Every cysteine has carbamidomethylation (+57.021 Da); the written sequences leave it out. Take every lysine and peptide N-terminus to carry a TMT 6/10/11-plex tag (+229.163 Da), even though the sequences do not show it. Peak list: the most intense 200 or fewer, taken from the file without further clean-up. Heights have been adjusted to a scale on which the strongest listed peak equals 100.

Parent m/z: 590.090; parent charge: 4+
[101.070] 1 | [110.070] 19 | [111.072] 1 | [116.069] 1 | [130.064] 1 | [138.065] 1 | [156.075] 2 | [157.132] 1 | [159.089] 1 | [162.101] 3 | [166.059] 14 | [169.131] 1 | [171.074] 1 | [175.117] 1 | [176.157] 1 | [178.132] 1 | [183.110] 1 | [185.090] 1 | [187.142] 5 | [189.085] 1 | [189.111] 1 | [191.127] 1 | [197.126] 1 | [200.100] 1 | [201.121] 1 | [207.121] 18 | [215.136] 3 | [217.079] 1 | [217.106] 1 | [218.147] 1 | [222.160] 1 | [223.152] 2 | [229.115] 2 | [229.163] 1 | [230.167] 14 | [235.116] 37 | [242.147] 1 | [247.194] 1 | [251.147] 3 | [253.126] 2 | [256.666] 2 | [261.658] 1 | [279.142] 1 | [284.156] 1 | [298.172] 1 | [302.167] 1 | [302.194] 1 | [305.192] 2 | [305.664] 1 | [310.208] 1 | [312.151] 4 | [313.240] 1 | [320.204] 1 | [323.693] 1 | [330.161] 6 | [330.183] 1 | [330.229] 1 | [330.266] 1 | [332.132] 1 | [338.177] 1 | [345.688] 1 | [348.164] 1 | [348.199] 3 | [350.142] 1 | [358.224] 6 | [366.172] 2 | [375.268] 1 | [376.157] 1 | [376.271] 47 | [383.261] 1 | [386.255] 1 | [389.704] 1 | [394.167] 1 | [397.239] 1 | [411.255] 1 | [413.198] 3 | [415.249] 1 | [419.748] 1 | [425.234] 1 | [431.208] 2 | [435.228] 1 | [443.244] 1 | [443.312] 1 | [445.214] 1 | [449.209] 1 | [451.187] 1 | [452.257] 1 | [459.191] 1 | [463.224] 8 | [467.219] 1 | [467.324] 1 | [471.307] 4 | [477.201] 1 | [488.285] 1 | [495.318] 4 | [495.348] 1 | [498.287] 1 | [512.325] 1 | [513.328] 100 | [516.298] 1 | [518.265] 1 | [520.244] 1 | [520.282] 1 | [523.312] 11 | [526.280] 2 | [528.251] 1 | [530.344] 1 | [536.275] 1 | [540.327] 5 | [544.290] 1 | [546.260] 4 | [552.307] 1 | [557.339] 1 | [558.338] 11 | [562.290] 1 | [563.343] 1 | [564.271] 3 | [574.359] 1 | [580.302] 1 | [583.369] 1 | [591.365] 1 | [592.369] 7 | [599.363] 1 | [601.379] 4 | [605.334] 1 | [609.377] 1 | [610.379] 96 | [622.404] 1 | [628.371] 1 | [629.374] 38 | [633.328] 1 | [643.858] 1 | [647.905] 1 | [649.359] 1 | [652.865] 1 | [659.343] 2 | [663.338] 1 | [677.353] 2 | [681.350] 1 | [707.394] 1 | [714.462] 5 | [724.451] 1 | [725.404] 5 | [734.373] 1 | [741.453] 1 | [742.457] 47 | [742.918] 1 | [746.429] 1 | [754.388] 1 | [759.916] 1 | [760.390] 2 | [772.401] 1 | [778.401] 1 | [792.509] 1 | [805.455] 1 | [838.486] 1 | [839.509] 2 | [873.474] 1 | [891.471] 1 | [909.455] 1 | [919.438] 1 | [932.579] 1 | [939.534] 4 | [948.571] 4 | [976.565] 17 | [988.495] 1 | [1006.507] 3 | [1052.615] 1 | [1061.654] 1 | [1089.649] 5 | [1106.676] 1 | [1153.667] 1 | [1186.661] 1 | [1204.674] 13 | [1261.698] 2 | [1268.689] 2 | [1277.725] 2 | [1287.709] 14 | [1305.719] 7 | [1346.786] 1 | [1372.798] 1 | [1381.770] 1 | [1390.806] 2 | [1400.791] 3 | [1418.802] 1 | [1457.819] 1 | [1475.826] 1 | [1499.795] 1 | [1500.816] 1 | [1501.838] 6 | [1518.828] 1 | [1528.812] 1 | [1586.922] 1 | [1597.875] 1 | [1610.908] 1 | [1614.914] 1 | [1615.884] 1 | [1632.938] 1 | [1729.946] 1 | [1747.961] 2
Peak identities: 376.271 y1; 513.328 y2; 610.379 y3; 725.404 y4; 838.486 y5; 419.748 y5^2+; 939.534 y6; 1052.615 y7; 1153.667 y8; 1268.689 y9; 1381.770 y10; 1518.828 y11; 759.916 y11^2+; 1615.884 y12; 358.224 b1; 471.307 b2; 558.338 b3; 629.374 b4; 742.457 b5; 839.509 b6; 976.565 b7; 1089.649 b8; 1204.674 b9; 1305.719 b10; 1418.802 b11; 1632.938 b13; 1747.961 b14; 495.318 y2-H2O; 592.369 y3-H2O; 707.394 y4-H2O; 1500.816 y11-H2O; 1597.875 y12-H2O; 540.327 b3-H2O; 724.451 b5-H2O; 1186.661 b9-H2O; 1287.709 b10-H2O; 1400.791 b11-H2O; 1501.838 b12-H2O; 1614.914 b13-H2O; 1729.946 b14-H2O; 330.229 a1; 443.312 a2; 530.344 a3; 601.379 a4; 714.462 a5; 948.571 a7; 1061.654 a8; 1277.725 a10; 1390.806 a11; 183.110 LS-H2O internal; 187.142 TI-CO internal; 189.085 DT-CO internal; 197.126 TI-H2O internal; 201.121 LS internal; 207.121 PH-CO internal; 215.136 TI internal; 217.079 DT internal; 223.152 HL-CO internal; 229.115 LD internal; 235.116 PH internal; 251.147 HL internal; 312.151 LDT-H2O internal; 330.161 LDT internal; 348.199 IPH internal; 350.142 DPH internal; 366.172 HLD internal; 431.208 DTIT internal; 443.244 LDTI internal; 463.224 PHLD internal; 467.219 HLDT internal; 564.271 PHLDT internal; 677.353 PHLDTI internal; 101.070 Q immonium; 110.070 H immonium; 230.167 tag ion; 111.072 H immonium isotope
Hits:
* QLSAIPHLDTITIDPHK: 0.99
PTMs: only the fixed ones; Formula: C101[13C]8H179N25[15N]2O30; Calculated mass: 2356.3520 Da; Intensity explained: 85%; Bond coverage: 16 of 16; Measured neutral mass: 2356.331 Da; Order not fixed by the main ion series: none

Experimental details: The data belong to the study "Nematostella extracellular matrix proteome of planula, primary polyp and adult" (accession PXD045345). Sample species: Nematostella vectensis. Experimental condition: material: decellularized mesoglea (extracellular matrix). Enzyme used for proteolysis: trypsin. Spectrometer: Q Exactive.